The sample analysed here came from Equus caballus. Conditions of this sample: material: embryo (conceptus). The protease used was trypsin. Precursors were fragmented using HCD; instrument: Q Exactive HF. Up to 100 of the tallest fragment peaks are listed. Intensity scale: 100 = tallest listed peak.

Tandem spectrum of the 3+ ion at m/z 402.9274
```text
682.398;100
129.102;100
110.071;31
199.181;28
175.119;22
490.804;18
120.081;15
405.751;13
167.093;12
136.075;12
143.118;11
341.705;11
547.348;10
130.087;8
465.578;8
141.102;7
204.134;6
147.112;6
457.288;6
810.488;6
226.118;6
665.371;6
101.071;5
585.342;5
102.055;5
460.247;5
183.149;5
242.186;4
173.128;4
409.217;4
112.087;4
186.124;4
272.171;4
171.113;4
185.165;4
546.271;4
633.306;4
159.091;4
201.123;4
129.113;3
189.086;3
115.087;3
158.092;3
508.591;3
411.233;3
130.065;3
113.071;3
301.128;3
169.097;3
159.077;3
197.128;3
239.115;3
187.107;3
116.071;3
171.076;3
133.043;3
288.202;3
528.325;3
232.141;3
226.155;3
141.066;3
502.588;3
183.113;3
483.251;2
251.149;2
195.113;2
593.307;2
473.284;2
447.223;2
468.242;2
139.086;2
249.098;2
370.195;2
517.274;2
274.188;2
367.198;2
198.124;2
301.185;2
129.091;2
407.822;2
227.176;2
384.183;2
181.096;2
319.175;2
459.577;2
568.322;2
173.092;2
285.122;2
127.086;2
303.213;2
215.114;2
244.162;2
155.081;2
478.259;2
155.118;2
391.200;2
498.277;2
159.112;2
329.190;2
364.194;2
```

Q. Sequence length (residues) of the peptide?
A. Peptide length = 11 residues.

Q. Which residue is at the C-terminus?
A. That is arginine (R).

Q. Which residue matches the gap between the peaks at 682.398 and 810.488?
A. Taking the difference yields 128.090, in agreement with lysine (K), residue mass 128.095.

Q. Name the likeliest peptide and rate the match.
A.
1. IIGLKPQGKPR, probability 99%

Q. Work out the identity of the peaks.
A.
immonium Q	101.071
immonium R-NH3	112.087
immonium R	129.113
y_1-NH3+	158.092
y_1+	175.119
a_2+	199.181
b_2+	227.176
y_2+	272.171
y_6++	341.705
y_7++	405.751
int(KPQG)	411.233
y_4+	457.288
y_9++	490.804
y_10++	547.348
y_5-NH3+	568.322
y_5+	585.342
y_6-NH3+	665.371
y_6+	682.398
y_7+	810.488